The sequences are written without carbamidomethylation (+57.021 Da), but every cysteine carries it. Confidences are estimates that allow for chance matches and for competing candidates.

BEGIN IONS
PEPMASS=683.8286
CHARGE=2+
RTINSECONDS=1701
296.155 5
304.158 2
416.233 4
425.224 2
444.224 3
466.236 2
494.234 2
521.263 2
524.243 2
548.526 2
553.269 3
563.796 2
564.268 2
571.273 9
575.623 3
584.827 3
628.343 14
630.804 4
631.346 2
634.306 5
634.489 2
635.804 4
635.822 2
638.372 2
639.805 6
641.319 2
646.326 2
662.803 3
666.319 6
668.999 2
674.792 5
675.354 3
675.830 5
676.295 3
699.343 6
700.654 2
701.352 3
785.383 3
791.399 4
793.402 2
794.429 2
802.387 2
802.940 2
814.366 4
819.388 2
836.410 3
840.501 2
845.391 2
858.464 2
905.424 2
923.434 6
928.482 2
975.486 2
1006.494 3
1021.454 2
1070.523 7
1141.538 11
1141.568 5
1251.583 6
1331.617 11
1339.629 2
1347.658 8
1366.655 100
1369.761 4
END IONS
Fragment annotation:
| m/z | ion |
|---|---|
| 304.16 | y2 |
| 699.34 | y5 |
| 836.41 | y6 |
| 923.43 | y7 |
| 1141.54 | y9 |
| 571.27 | y9++ |
| 444.22 | b4 |
| 819.39 | y6-NH3 |
| 905.42 | y7-H2O |
| 1251.58 | y10-H2O |
| 1366.66 | parent |
Sequences that fit:
#1 PQAFSHFTFER 99%
Theoretical neutral mass: 1365.6466 Da
Share of listed intensity explained: 45%
Backbone bonds with an ion: 5 of 10
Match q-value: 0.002
Protein match: Eukaryotic elongation factor 2 kinase (Eef2k, O08796)
Position in protein: 254-264
Organism: Mus musculus
Observed mass: 1365.643 Da
Residues whose order the peaks leave open: P1-Q2, A3-F4, F7-F9, E10-R11

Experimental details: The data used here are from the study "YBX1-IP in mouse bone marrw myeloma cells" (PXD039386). The sample was prepared from Mus musculus. Recorded for this sample: material: bone marrow myeloma cells; treatment: immunoprecipitation with anti-YBX1 antibody; extract: YBX1 immunoprecipitate, in-gel trypsin digest. The protease used was trypsin. Data were collected with CID fragmentation on Q Exactive HF.